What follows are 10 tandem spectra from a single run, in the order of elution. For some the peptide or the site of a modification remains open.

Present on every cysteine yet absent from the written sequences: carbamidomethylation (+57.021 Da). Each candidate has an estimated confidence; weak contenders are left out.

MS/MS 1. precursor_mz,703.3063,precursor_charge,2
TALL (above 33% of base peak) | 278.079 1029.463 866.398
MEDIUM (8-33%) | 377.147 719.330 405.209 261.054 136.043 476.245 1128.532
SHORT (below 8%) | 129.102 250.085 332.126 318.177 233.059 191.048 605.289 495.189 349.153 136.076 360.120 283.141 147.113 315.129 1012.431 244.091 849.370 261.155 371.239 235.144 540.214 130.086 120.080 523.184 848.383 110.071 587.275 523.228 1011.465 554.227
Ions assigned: 278.079 (b(2)+), 1029.463 (y(9)+), 866.398 (y(8)+), 377.147 (b(3)+), 719.330 (y(7)+), 405.209 (y(4)+), 261.054 (b(2)-NH3+), 136.043 (a(1)+), 476.245 (y(5)+), 1128.532 (y(10)+), 129.102 (y(1)-H2O+), 250.085 (a(2)+), 318.177 (y(3)+), 605.289 (y(6)+), 349.153 (a(3)+), 136.076 (immonium Y), 360.120 (b(3)-NH3+), 147.113 (y(1)+), 315.129 (internal-NEA), 1012.431 (y(9)-NH3+), 244.091 (internal-NE), 849.370 (y(8)-NH3+), 261.155 (y(2)+), 540.214 (b(4)+), 130.086 (y(1)-NH3+), 120.080 (immonium F), 523.184 (b(4)-NH3+), 848.383 (y(8)-H2O+), 587.275 (y(6)-H2O+), 554.227 (internal-YFNE)
Putative peptide: M[Dioxidation]NVYFNEASGNK [fairly confident]
Mass error: +0.0 ppm
Intensity explained: 91%
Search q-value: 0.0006
Source protein: Tubulin beta chain (SMACR_00640, A0A8S8ZB69)
Position in protein: 1-12

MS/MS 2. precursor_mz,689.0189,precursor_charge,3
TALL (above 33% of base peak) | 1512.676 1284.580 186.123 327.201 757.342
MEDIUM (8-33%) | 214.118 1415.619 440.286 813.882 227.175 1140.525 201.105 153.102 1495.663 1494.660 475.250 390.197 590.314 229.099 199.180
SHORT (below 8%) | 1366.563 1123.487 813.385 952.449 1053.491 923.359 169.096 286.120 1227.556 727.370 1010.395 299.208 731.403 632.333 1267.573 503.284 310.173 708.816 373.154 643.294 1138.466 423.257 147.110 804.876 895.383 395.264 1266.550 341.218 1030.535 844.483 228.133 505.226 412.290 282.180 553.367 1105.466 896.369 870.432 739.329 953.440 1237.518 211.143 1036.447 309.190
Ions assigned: 1512.676 (y(15)+), 1284.580 (y(13)+), 186.123 (a(2)+), 327.201 (b(3)+), 214.118 (b(2)+), 1415.619 (y(14)+), 440.286 (b(4)+), 227.175 (internal-LL), 1140.525 (y(11)+), 201.105 (internal-PM-CO), 1495.663 (y(15)-H2O+ isotope), 1494.660 (y(15)-H2O+), 390.197 (y(3)+), 590.314 (y(5)+), 229.099 (internal-PM), 199.180 (internal-LL-CO), 1123.487 (y(11)-NH3+), 813.385 (y(16)++), 952.449 (y(9)+), 1053.491 (y(10)+), 286.120 (internal-PMG), 1227.556 (y(12)+), 727.370 (y(6)+), 299.208 (a(3)+), 503.284 (y(4)+), 310.173 (b(3)-NH3+), 373.154 (internal-PMGS), 423.257 (b(4)-NH3+), 147.110 (y(1)+), 228.133 (internal-IN), 412.290 (a(4)+), 553.367 (b(5)+), 211.143 (internal-LP), 309.190 (b(3)-H2O+)
Putative peptide: NVLLLPMGSSTD[Dehydrated]GAHSINEK [fairly confident]
Mass error: +1.9 ppm
Intensity explained: 76%
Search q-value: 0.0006
Source protein: Peptidase M20 dimerisation domain-containing protein (SMACR_06937, A0A8S8ZS56)
Position in protein: 487-506

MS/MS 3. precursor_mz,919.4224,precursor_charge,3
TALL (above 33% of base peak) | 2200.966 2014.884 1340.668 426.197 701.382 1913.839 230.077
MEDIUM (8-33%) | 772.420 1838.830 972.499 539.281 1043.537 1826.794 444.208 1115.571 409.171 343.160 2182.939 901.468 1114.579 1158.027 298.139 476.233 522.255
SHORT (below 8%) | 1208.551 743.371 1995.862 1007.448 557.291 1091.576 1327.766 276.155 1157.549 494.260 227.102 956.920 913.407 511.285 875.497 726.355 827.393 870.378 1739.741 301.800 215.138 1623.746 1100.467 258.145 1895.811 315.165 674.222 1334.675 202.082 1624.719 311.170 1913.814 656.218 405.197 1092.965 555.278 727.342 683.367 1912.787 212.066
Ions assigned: 1340.668 (y(13)+), 426.197 (b(4)-H2O+), 701.382 (y(6)+), 230.077 (b(2)+), 772.420 (y(7)+), 972.499 (y(9)+), 539.281 (b(5)-H2O+), 1043.537 (y(10)+), 444.208 (b(4)+), 343.160 (b(3)+), 2182.939 (y(21)-NH3+), 901.468 (y(8)+), 1114.579 (y(11)+), 298.139 (internal-PEA), 476.233 (y(4)+), 743.371 (b(6)+), 1995.862 (y(20)-H2O+), 1007.448 (y(20)++), 557.291 (b(5)+), 276.155 (y(2)+), 227.102 (internal-EP), 956.920 (y(19)++), 913.407 (y(18)++), 827.393 (b(7)-NH3+), 215.138 (internal-LT), 1623.746 (y(16)+), 258.145 (y(2)-H2O+), 1895.811 (y(19)-NH3+), 315.165 (a(3)+), 202.082 (a(2)+), 405.197 (y(3)+), 555.278 (internal-PKAEE), 683.367 (y(6)-H2O+), 212.066 (b(2)-H2O+)
Putative peptide: DNLTLWTSSDN[Ammonia-loss]GEPEAAAEAPKAEEK [leaning]

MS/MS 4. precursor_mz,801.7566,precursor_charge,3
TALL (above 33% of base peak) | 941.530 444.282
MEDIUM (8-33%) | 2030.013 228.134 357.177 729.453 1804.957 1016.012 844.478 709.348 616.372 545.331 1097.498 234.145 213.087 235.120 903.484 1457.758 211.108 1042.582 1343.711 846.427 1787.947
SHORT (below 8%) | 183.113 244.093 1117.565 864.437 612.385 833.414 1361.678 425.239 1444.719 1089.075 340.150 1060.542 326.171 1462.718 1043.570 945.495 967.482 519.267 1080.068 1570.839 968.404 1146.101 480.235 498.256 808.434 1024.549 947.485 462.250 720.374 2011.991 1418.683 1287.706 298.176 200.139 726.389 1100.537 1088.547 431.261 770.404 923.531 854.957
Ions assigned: 941.530 (y(9)+), 444.282 (y(4)+), 228.134 (b(2)+), 357.177 (b(3)+), 729.453 (y(7)+), 1804.957 (y(17)+), 844.478 (y(8)+), 616.372 (y(6)+), 545.331 (y(5)+), 234.145 (y(2)+), 213.087 (internal-PD), 235.120 (internal-PH), 1457.758 (y(14)+), 211.108 (b(2)-NH3+), 1042.582 (y(10)+), 1343.711 (y(13)+), 1787.947 (y(17)-NH3+), 244.093 (internal-NE), 1117.565 (b(10)+), 833.414 (b(7)+), 1361.678 (b(12)+), 1444.719 (b(13)-H2O+), 340.150 (b(3)-NH3+), 1060.542 (b(9)+), 326.171 (internal-PDL), 1462.718 (b(13)+), 519.267 (internal-PHING), 1080.068 (y(20)-NH3++), 1570.839 (y(15)+), 498.256 (internal-PDLAT), 720.374 (y(14)-H2O++), 298.176 (internal-PIS), 200.139 (a(2)+), 1100.537 (b(10)-NH3+), 923.531 (y(9)-H2O+)
Putative peptide: LNELEPHINGPFTPDLATPISK [confident]
Mass error: -0.1 ppm
Intensity explained: 69%
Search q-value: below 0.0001
Source protein: Aconitate hydratase, mitochondrial (SMACR_03518, A0A8S9A201)
Position in protein: 346-367

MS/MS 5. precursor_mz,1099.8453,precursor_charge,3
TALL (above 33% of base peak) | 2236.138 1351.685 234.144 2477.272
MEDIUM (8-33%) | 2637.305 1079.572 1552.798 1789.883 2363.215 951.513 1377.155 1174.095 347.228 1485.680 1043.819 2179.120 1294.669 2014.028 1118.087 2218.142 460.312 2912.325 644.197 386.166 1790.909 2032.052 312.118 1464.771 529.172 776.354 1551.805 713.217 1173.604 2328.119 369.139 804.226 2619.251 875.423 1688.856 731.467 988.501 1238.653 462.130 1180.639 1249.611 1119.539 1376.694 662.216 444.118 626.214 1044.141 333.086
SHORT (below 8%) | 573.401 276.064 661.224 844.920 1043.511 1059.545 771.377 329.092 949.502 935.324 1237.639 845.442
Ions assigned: 1351.685 (y(15)+), 234.144 (y(2)+), 1079.572 (y(11)+), 1789.883 (y(19)+), 2363.215 (y(24)+), 951.513 (y(9)+), 1174.095 (y(24)-NH3++ isotope), 347.228 (y(3)+), 1294.669 (y(14)+), 2014.028 (y(21)-NH3+), 1118.087 (y(23)++), 2218.142 (y(23)-NH3+), 460.312 (y(4)+), 644.197 (b(6)-H2O+), 312.118 (b(3)-H2O+), 1464.771 (y(16)+), 529.172 (b(5)-H2O+), 1551.805 (y(17)+), 1173.604 (y(24)-NH3++), 369.139 (b(4)-H2O+), 804.226 (b(7)-H2O+), 2619.251 (y(26)-NH3+), 1688.856 (y(18)+), 731.467 (y(7)+), 1238.653 (y(25)++), 462.130 (internal-EGCD), 1180.639 (y(12)+), 662.216 (b(6)+), 333.086 (internal-GCD), 573.401 (y(5)+), 276.064 (internal-CD), 844.920 (y(18)++), 935.324 (b(8)+), 1237.639 (y(13)+)
Putative peptide: EAEGCDCLQGFQITHSLGGGTGAGM[Dioxidation]GTLLISK [fairly confident]
Mass error: +0.9 ppm
Intensity explained: 53%
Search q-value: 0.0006

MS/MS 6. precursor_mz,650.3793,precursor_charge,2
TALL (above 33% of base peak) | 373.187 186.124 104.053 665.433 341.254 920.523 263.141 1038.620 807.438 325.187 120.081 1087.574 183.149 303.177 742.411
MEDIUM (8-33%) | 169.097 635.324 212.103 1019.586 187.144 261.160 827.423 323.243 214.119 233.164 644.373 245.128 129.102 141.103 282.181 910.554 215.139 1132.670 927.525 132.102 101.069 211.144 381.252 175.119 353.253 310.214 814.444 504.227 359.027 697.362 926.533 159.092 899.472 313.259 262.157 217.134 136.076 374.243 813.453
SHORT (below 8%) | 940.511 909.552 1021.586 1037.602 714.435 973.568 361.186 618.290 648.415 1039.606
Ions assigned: 373.187 (y(3)-H2O+), 104.053 (immonium M), 665.433 (b(6)+), 341.254 (b(3)+), 263.141 (y(2)+), 325.187 (internal-PNI), 120.081 (immonium F), 635.324 (y(5)+), 323.243 (b(3)-H2O+), 132.102 (y(1)+), 101.069 (immonium Q), 310.214 (internal-LVP), 504.227 (internal-PFQM), 697.362 (internal-PNIPFQ), 313.259 (a(3)+), 909.552 (b(8)+), 1037.602 (b(9)+), 618.290 (y(5)-NH3+), 648.415 (b(6)-NH3+)
Putative peptide: KLVPNIPFQML [confident]
Mass error: +1.5 ppm
Intensity explained: 38%
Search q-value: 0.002
Source protein: Pyruvate carboxylase (SMACR_05967, A0A8S8ZUM7)
Position in protein: 605-615

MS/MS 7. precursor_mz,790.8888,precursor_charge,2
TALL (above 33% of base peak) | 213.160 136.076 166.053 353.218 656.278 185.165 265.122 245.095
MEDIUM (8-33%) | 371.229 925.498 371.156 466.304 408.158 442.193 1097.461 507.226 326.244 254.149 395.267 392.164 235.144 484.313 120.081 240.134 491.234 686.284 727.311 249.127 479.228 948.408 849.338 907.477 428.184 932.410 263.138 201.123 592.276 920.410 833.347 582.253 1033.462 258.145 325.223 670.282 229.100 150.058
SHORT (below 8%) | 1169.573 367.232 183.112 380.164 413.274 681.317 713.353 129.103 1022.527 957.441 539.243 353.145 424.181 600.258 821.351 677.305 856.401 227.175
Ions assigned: 213.160 (b(2)+), 136.076 (immonium Y), 166.053 (y(1)+), 656.278 (y(5)+), 185.165 (a(2)+), 265.122 (y(2)+), 925.498 (b(10)+), 371.156 (internal-PSAD), 466.304 (b(5)-H2O+), 442.193 (internal-PSADA), 1097.461 (y(10)+), 326.244 (b(3)+), 395.267 (b(4)-H2O+), 392.164 (internal-PMY), 235.144 (internal-YV-CO), 484.313 (b(5)+), 491.234 (internal-PMYV), 727.311 (y(6)+), 428.184 (y(3)+), 263.138 (internal-YV), 201.123 (y(2)-CH4SO+), 592.276 (y(5)-CH4SO+), 1033.462 (y(10)-CH4SO+), 229.100 (internal-PM), 413.274 (b(4)+), 539.243 (internal-PSADAP), 227.175 (internal-II)
Putative peptide: VIISAPSADAPMYVM[Oxidation] [confident]
Mass error: +0.3 ppm
Intensity explained: 61%
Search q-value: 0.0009
Source protein: Glyceraldehyde-3-phosphate dehydrogenase (GPD, Q8WZN0)
Position in protein: 118-132

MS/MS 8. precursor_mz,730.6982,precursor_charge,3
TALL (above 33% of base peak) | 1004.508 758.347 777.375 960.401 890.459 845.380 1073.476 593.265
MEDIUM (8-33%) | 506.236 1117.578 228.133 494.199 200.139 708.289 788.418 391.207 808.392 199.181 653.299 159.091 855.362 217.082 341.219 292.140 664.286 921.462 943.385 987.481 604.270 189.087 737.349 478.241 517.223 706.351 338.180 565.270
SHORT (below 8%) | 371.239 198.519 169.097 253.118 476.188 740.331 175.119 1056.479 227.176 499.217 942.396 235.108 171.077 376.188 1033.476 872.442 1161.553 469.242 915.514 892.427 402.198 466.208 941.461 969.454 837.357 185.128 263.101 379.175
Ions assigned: 1004.508 (b(9)+), 758.347 (y(7)+), 777.375 (b(7)+), 960.401 (y(9)+), 890.459 (b(8)+), 845.380 (y(8)+), 1073.476 (y(10)+), 506.236 (internal-PGHVD), 1117.578 (b(10)+), 228.133 (internal-IN), 200.139 (internal-IN-CO), 391.207 (internal-PGHV), 199.181 (internal-LI-CO), 653.299 (internal-PGHVDF), 217.082 (b(2)+), 341.219 (internal-LIN), 292.140 (internal-PGH), 664.286 (b(6)+), 987.481 (b(9)-NH3+), 604.270 (y(5)+), 189.087 (a(2)+), 517.223 (b(5)+), 253.118 (y(2)+), 740.331 (y(7)-H2O+), 227.176 (internal-LI), 499.217 (b(5)-H2O+), 942.396 (y(9)-H2O+), 235.108 (y(2)-H2O+), 376.188 (internal-DFL), 872.442 (b(8)-H2O+), 402.198 (b(4)+), 263.101 (internal-DF), 379.175 (internal-SPGH)
Putative peptide: TDGKDFLINLIDSPGHVDFS [confident]
Mass error: +4.0 ppm
Intensity explained: 72%
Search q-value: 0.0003
Source protein: Elongation factor 2 (SMACR_00852, A0A8S9A7J5)
Position in protein: 95-114

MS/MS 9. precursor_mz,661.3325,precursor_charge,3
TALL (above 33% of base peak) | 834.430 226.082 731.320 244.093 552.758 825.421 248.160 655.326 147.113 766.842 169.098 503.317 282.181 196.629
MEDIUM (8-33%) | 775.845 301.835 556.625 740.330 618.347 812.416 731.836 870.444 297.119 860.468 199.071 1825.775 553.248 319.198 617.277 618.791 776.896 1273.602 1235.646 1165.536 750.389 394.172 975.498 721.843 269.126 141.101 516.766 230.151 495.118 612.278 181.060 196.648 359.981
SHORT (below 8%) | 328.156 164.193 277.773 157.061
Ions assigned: 834.430 (y(15)++), 226.082 (b(2)-H2O+), 244.093 (b(2)+), 825.421 (y(15)-H2O++), 248.160 (y(2)+), 655.326 (precursor-H2O+++), 147.113 (y(1)+), 169.098 (internal-AP), 503.317 (y(5)+), 282.181 (internal-PAI), 556.625 (y(15)+++), 618.347 (y(6)+), 297.119 (b(3)-H2O+), 860.468 (y(8)+), 319.198 (y(3)+), 776.896 (y(14)-H2O++), 1273.602 (y(11)+), 750.389 (y(13)++), 394.172 (b(4)-H2O+), 141.101 (internal-AP-CO), 230.151 (y(2)-H2O+)
Putative peptide: ENAPAIIFIDEIDAIATK with a calcium ion in place of two protons (+37.947 Da) (unlocalised) [fairly confident]
Source protein: 26S proteasome regulatory subunit 6B homolog (SMACR_03700, A0A8S9A389)
Position in protein: 256-273

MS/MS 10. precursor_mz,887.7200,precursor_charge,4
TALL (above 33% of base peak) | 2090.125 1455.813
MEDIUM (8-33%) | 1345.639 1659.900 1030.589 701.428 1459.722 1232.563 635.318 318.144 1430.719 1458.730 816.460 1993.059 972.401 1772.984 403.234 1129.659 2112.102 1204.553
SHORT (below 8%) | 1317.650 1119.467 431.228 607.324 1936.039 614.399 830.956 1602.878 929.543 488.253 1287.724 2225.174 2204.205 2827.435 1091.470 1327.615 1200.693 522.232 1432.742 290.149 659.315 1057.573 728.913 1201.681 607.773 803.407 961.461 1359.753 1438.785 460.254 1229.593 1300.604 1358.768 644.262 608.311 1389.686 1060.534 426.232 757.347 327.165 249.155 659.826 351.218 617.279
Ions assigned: 2090.125 (y(20)+), 1455.813 (y(14)+), 1345.639 (b(12)+), 1659.900 (y(16)+), 1030.589 (y(9)+), 701.428 (y(6)+), 1459.722 (b(13)+ isotope), 1232.563 (b(11)+), 635.318 (internal-PGYIGF), 318.144 (internal-PGY), 1430.719 (a(13)+), 1458.730 (b(13)+), 816.460 (y(7)+), 1993.059 (y(19)+), 972.401 (b(9)+), 1772.984 (y(17)+), 1129.659 (y(10)+), 1204.553 (a(11)+), 1317.650 (a(12)+), 1119.467 (b(10)+), 431.228 (internal-LPGY), 1936.039 (y(18)+), 614.399 (y(5)+), 1602.878 (y(15)+), 929.543 (y(8)+), 488.253 (internal-PGYIG), 1287.724 (y(12)+), 1091.470 (a(10)+), 1327.615 (b(12)-H2O+), 1200.693 (y(11)+), 1438.785 (y(14)-NH3+), 1358.768 (y(13)+), 426.232 (internal-PASAV), 327.165 (internal-PASA), 351.218 (y(6)++)
Putative peptide: TQGGLTYNDFLLLPGYIGFPASAVTLDSPITKR with a sodium ion in place of a proton (+21.982 Da); the site is not settled [fairly confident]
Source protein: Inosine-5'-monophosphate dehydrogenase (SMACR_02848, A0A8S8ZTT4)
Position in protein: 38-70

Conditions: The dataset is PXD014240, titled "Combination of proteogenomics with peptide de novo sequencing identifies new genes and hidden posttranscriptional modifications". Species: Sordaria macrospora. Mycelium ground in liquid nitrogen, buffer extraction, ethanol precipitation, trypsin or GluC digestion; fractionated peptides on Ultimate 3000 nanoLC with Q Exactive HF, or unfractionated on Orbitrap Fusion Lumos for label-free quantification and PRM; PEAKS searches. Recorded for this sample: strain: R19027 (wild type); genotype: wild type; genome: PRJNA391581; material: mycelium; time: 7 days; medium: BMM liquid medium; method: trypsin digestion, pH 8. The proteins were cleaved with trypsin.